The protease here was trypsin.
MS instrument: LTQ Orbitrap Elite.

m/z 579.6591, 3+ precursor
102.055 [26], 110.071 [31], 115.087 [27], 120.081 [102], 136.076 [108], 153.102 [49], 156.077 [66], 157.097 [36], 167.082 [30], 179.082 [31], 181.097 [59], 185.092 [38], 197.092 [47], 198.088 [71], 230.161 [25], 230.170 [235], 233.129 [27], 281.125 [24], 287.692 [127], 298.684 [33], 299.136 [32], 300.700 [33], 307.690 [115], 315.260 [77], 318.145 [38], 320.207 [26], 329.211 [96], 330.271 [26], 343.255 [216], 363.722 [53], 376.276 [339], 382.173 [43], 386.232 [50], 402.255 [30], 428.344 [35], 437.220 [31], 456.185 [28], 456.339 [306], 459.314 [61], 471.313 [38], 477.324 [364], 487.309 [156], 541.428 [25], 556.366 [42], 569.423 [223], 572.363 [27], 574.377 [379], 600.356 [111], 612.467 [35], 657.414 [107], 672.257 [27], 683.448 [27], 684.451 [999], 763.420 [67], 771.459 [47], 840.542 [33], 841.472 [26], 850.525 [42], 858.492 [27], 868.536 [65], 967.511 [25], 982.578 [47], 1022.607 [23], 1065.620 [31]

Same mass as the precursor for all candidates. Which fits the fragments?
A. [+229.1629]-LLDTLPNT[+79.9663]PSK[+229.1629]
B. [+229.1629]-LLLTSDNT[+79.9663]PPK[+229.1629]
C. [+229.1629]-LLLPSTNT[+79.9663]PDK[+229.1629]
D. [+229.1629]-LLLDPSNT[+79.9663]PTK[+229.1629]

D, i.e. [+229.1629]-LLLDPSNT[+79.9663]PTK[+229.1629]. Matching the b and y ions to the spectrum gives 3 for A, 4 for B, 4 for C and 10 for D.

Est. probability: 0.99
Labelled peaks:
ion	m/z
y1	376.276
y2	477.324
y3	574.377
y3^2	287.692
b1	343.255
b2	456.339
b3	569.423
b4	684.451
b6	868.536
b7	982.578
y2-H2O	459.314
y2-H2O^2	230.161
y3-H2O	556.366
y4-H3PO4	657.414
y4-H3PO4^2	329.211
y5-H3PO4	771.459
y5-H3PO4^2	386.232
y6-H3PO4	858.492
b6-H2O	850.525
b8-H3PO4	1065.620
a1	315.260
a2	428.344
a3	541.428
a6	840.542
internal PS-CO	157.097
internal PS-H2O	167.082
internal PS	185.092
internal PSN-H2O	281.125
internal PSN	299.136
intact tag	230.170